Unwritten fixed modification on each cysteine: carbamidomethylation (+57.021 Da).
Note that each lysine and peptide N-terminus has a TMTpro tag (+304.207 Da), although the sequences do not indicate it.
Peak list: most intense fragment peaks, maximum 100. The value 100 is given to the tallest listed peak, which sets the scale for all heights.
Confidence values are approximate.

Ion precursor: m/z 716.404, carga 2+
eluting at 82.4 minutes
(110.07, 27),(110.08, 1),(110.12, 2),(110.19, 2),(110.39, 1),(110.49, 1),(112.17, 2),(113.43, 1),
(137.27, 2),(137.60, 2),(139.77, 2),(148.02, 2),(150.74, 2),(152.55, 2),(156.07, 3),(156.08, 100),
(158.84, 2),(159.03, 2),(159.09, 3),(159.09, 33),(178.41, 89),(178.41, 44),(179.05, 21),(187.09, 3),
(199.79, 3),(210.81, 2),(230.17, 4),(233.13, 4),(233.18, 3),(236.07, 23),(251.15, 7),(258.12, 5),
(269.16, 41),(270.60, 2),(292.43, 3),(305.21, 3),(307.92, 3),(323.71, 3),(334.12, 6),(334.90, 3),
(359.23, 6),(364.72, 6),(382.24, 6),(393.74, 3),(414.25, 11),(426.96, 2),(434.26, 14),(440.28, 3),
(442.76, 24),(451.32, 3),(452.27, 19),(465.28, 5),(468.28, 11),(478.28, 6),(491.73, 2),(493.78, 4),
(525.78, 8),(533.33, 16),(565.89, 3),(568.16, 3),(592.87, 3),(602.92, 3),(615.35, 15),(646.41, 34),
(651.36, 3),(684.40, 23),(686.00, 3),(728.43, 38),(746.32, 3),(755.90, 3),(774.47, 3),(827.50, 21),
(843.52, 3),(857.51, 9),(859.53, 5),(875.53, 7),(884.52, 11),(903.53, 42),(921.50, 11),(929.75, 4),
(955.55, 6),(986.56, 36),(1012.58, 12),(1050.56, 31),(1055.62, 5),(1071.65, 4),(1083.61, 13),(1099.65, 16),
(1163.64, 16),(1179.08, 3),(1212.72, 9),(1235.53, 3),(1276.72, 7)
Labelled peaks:
y1 +H: 156.08
y2 +L: 269.16
y3 +I: 382.24
b1 +E: 434.26
b2 +V: 533.33
b3 +L: 646.41
b5 +AW: 903.53
b6 +M[Oxidation]: 1050.56
b7 +I: 1163.64
b8 +L: 1276.72
y2-H2O: 251.15
y4-CH4SO: 465.28
y5-CH4SO: 651.36
b6-CH4SO: 986.56
b7-CH4SO: 1099.65
b8-CH4SO: 1212.72
a5: 875.53
p-CH4SO++: 684.40
imm. H: 110.07
imm. W: 159.09
tag ion: 305.21
Possible sequences:
* EVLAWM[Oxidation]ILH (99%)
Modifications: oxidation on M6
Molecular formula: C61[13C]7H107N13[15N]2O16S
Calculated mass: 1430.7916 Da
Matched intensity: 46%
Backbone bonds with an ion: 7 of 8
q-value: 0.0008
Species: Homo sapiens
Measured neutral mass: 1430.793 Da
Cleavage: one end was not made by the enzyme
Order taken from the database: A4-W5

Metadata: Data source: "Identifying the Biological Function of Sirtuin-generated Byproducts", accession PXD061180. The biological material was derived from Homo sapiens. Conditions of this sample: strain: HCT116; material: cell lysate; extract: soluble fraction after 48-58 °C heat gradient; multiplexed treatments: water control, O-acetyl-ADP-ribose, ADP-ribose, nicotinamide, NAD, AMP (1 mM each). Cleavage enzyme: trypsin. Fragmentation by HCD; spectra measured on Orbitrap Fusion Lumos.